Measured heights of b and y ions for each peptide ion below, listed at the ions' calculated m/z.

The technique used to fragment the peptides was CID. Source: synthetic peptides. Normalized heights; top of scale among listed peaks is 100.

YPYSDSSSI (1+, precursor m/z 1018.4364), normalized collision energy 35
- (393.198,3) y4
- (424.187,24) b3
- (508.225,1) y5
- (511.219,27) b4
- (595.257,14) y6
- (626.246,100) b5
- (713.278,29) b6
- (758.320,18) y7
- (800.310,29) b7
- (855.373,51) y8
- (887.342,43) b8

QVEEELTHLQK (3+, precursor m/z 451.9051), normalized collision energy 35
- (138.089,3) y2^2+
- (147.113,5) y1
- (194.631,1) y3^2+
- (228.134,4) b2
- (263.161,7) y4^2+
- (275.171,3) y2
- (313.685,22) y5^2+
- (357.177,1) b3
- (370.227,96) y6^2+
- (388.255,9) y3
- (434.748,79) y7^2+
- (486.219,1) b4
- (499.269,100) y8^2+
- (525.314,7) y4
- (540.272,8) b9^2+
- (563.791,85) y9^2+
- (604.301,16) b10^2+
- (613.325,8) y10^2+
- (615.262,2) b5
- (626.362,10) y5
- (728.346,1) b6
- (739.446,2) y6
- (868.489,1) y7
- (997.531,1) y8

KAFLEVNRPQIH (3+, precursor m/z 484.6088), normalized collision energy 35
- (156.077,21) y1
- (199.113,1) y3^2+
- (200.139,2) b2
- (247.640,1) y4^2+
- (269.161,6) y2
- (325.690,1) y5^2+
- (344.705,1) b6^2+
- (347.208,1) b3
- (382.712,2) y6^2+
- (397.219,1) y3
- (401.727,1) b7^2+
- (432.246,18) y7^2+
- (460.292,1) b4
- (479.777,3) b8^2+
- (494.272,6) y4
- (496.767,8) y8^2+
- (528.303,1) b9^2+
- (553.309,19) y9^2+
- (589.334,5) b5
- (592.333,18) b10^2+
- (626.844,49) y10^2+
- (648.875,55) b11^2+
- (662.362,100) y11^2+
- (688.403,1) b6
- (764.416,5) y6
- (802.446,1) b7
- (863.485,3) y7
- (958.547,1) b8
- (992.527,2) y8
- (1055.600,1) b9
- (1105.611,1) y9
- (1183.658,1) b10

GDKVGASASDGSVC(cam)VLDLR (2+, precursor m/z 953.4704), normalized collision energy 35
- (288.203,26) y2
- (301.151,2) b3
- (387.193,1) b9^2+
- (400.219,17) b4
- (403.230,6) y3
- (444.707,1) b10^2+
- (457.241,8) b5
- (473.217,1) b11^2+
- (516.314,9) y4
- (528.278,13) b6
- (567.285,1) y10^2+
- (615.310,15) b7
- (615.382,15) y5
- (646.283,1) b14^2+
- (646.319,1) y12^2+
- (686.347,15) b8
- (725.354,2) y14^2+
- (752.359,1) b16^2+
- (773.379,11) b9
- (775.413,32) y6
- (803.399,3) y16^2+
- (809.872,5) b17^2+
- (866.415,4) b18^2+
- (867.446,72) y17^2+
- (874.482,16) y7
- (888.406,64) b10
- (924.960,4) y18^2+
- (961.514,10) y8
- (1018.535,100) y9
- (1032.459,9) b12
- (1131.528,15) b13
- (1133.562,31) y10
- (1220.594,62) y11
- (1291.558,37) b14
- (1291.631,37) y12
- (1378.663,56) y13
- (1390.627,11) b15
- (1449.700,17) y14
- (1503.711,12) b16
- (1506.722,62) y15
- (1605.790,17) y16
- (1618.738,75) b17
- (1731.822,6) b18
- (1733.885,1) y17

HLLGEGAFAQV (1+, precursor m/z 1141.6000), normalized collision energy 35
- (364.234,2) b3
- (421.256,1) b4
- (464.250,2) y4
- (535.287,1) y5
- (550.298,14) b5
- (592.309,3) y6
- (607.320,5) b6
- (678.357,27) b7
- (721.352,1) y7
- (778.373,12) y8
- (825.425,50) b8
- (891.457,28) y9
- (896.462,73) b9
- (1004.541,6) y10
- (1024.521,100) b10

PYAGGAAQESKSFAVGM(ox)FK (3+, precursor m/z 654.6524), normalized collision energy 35
- (221.112,1) y3^2+
- (261.123,8) b2
- (294.181,1) y2
- (299.157,1) y5^2+
- (332.160,4) b3
- (389.182,1) b4
- (408.210,1) y7^2+
- (441.217,1) y3
- (446.203,1) b5
- (451.726,1) y8^2+
- (498.238,4) y4
- (515.773,1) y9^2+
- (517.241,2) b6
- (559.289,5) y10^2+
- (574.273,3) b12^2+
- (588.278,2) b7
- (597.307,4) y5
- (623.810,1) y11^2+
- (647.807,1) b13^2+
- (668.344,4) y6
- (683.325,1) b14^2+
- (687.840,1) y12^2+
- (716.336,2) b8
- (723.358,4) y13^2+
- (732.859,1) b15^2+
- (758.877,2) y14^2+
- (761.370,1) b16^2+
- (787.388,6) y15^2+
- (815.898,31) y16^2+
- (845.379,3) b9
- (851.417,100) y17^2+
- (902.444,6) y8
- (908.422,1) b18^2+
- (932.949,24) y18^2+
- (1030.539,1) y9
- (1060.506,1) b11
- (1117.571,1) y10
- (1147.538,1) b12
- (1246.614,1) y11
- (1365.643,1) b14
- (1374.672,1) y12
- (1445.709,1) y13
- (1573.768,1) y15

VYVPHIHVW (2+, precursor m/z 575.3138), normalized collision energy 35
- (205.097,26) y1
- (263.139,45) b2
- (304.166,13) y2
- (346.187,7) y5^2+
- (355.205,13) b6^2+
- (362.207,16) b3
- (394.714,13) y6^2+
- (441.224,10) y3
- (444.248,35) y7^2+
- (459.260,29) b4
- (473.269,37) b8^2+
- (525.780,12) y8^2+
- (554.309,25) y4
- (596.319,5) b5
- (691.367,8) y5
- (709.403,7) b6
- (788.420,100) y6
- (846.462,24) b7
- (887.489,16) y7
- (945.531,30) b8
- (1050.552,1) y8

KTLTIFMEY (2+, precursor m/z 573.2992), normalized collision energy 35
- (182.081,28) y1
- (230.150,1) b2
- (279.186,3) b5^2+
- (311.124,18) y2
- (343.234,6) b3
- (418.241,2) b7^2+
- (442.164,23) y3
- (444.282,12) b4
- (482.762,21) b8^2+
- (557.366,98) b5
- (589.233,55) y4
- (702.317,9) y5
- (704.434,36) b6
- (803.364,11) y6
- (835.475,51) b7
- (916.448,2) y7
- (964.517,100) b8
- (1017.496,1) y8

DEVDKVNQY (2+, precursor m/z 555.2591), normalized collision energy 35
- (182.081,30) y1
- (245.077,97) b2
- (294.137,2) b5^2+
- (310.140,18) y2
- (326.177,2) y5^2+
- (344.145,36) b3
- (400.693,3) b7^2+
- (424.183,44) y3
- (433.224,13) y7^2+
- (459.172,18) b4
- (464.722,52) b8^2+
- (497.746,1) y8^2+
- (523.251,30) y4
- (587.267,28) b5
- (651.346,15) y5
- (686.336,44) b6
- (766.373,94) y6
- (800.378,50) b7
- (865.441,100) y7
- (928.437,91) b8
- (994.484,1) y8

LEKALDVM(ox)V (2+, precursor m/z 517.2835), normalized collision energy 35
- (243.134,11) b2
- (265.122,28) y2
- (278.179,1) b5^2+
- (335.692,1) b6^2+
- (364.190,13) y3
- (371.229,6) b3
- (385.226,2) b7^2+
- (396.220,1) y7^2+
- (442.266,5) b4
- (458.744,100) b8^2+
- (479.217,25) y4
- (555.350,40) b5
- (592.301,4) y5
- (663.338,9) y6
- (670.377,17) b6
- (769.445,32) b7
- (791.433,24) y7
- (916.481,15) b8
- (920.476,2) y8

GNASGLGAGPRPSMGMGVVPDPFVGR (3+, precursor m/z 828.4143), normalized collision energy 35
- (232.140,1) y2
- (239.642,1) y4^2+
- (243.109,2) b3
- (288.169,1) y5^2+
- (330.141,1) b4
- (331.209,2) y3
- (387.162,1) b5
- (394.208,4) y7^2+
- (443.743,3) y8^2+
- (478.277,1) y4
- (493.277,1) y9^2+
- (500.246,2) b6
- (518.270,2) b12^2+
- (557.268,4) b7
- (575.330,25) y5
- (587.308,3) y11^2+
- (615.819,3) y12^2+
- (627.306,6) b14^2+
- (628.305,8) b8
- (681.339,5) y13^2+
- (685.326,6) b9
- (690.357,5) y6
- (721.337,13) b16^2+
- (724.855,6) y14^2+
- (749.848,13) b17^2+
- (773.381,12) y15^2+
- (782.379,14) b10
- (787.410,100) y7
- (799.382,63) b18^2+
- (848.917,73) b19^2+
- (851.432,3) y16^2+
- (886.478,22) y8
- (897.443,4) b20^2+
- (928.469,26) y18^2+
- (938.480,7) b11
- (954.956,9) b21^2+
- (963.987,11) y19^2+
- (985.547,9) y9
- (992.498,32) y20^2+
- (1035.533,3) b12
- (1042.568,12) y10
- (1049.040,8) y21^2+
- (1077.017,7) b23^2+
- (1077.551,7) y22^2+
- (1121.067,6) y23^2+
- (1126.551,7) b24^2+
- (1156.586,2) y24^2+
- (1173.609,2) y11
- (1213.607,3) y25^2+
- (1230.630,2) y12
- (1253.606,2) b14
- (1310.627,1) b15
- (1361.670,1) y13
- (1441.667,1) b16
- (1545.755,1) y15
- (1597.757,1) b18
- (1696.826,2) b19
- (1701.856,1) y16

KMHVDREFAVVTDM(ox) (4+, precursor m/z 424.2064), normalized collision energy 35
- (133.072,2) b3^3+
- (166.053,33) y1
- (166.095,33) b4^3+
- (199.104,6) b3^2+
- (204.437,1) b5^3+
- (256.471,2) b6^3+
- (260.143,1) b2
- (281.080,11) y2
- (306.152,1) b5^2+
- (348.508,3) b8^3+
- (372.187,9) b9^3+
- (384.203,2) b6^2+
- (397.202,17) b3
- (405.210,41) b10^3+
- (438.233,30) b11^3+
- (448.724,3) b7^2+
- (471.915,27) b12^3+
- (481.196,12) y4
- (496.270,5) b4
- (510.257,100) b13^3+
- (522.258,16) b8^2+
- (522.574,16) y13^3+
- (542.261,3) y9^2+
- (557.777,21) b9^2+
- (580.265,5) y5
- (599.774,5) y10^2+
- (607.311,56) b10^2+
- (611.297,1) b5
- (649.308,2) y11^2+
- (651.302,5) y6
- (656.845,22) b11^2+
- (707.369,5) b12^2+
- (767.398,1) b6
- (783.358,1) y13^2+
- (798.370,1) y7
- (896.441,1) b7
- (927.413,1) y8
- (1114.546,1) b9

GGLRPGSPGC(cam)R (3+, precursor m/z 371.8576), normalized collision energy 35
- (115.050,3) b2
- (168.078,1) y2^2+
- (175.119,1) y1
- (192.621,4) b4^2+
- (196.589,1) y3^2+
- (228.134,2) b3
- (241.148,1) b5^2+
- (245.116,100) y4^2+
- (269.658,1) b6^2+
- (288.632,4) y5^2+
- (313.174,60) b7^2+
- (317.142,1) y6^2+
- (335.150,3) y2
- (361.701,8) b8^2+
- (365.669,12) y7^2+
- (384.235,5) b4
- (390.212,2) b9^2+
- (392.171,19) y3
- (443.719,12) y8^2+
- (470.227,1) b10^2+
- (481.288,1) b5
- (489.224,30) y4
- (500.261,18) y9^2+
- (528.772,1) y10^2+
- (538.310,3) b6
- (576.256,1) y5
- (625.342,34) b7
- (633.277,1) y6
- (730.330,1) y7
- (779.416,1) b9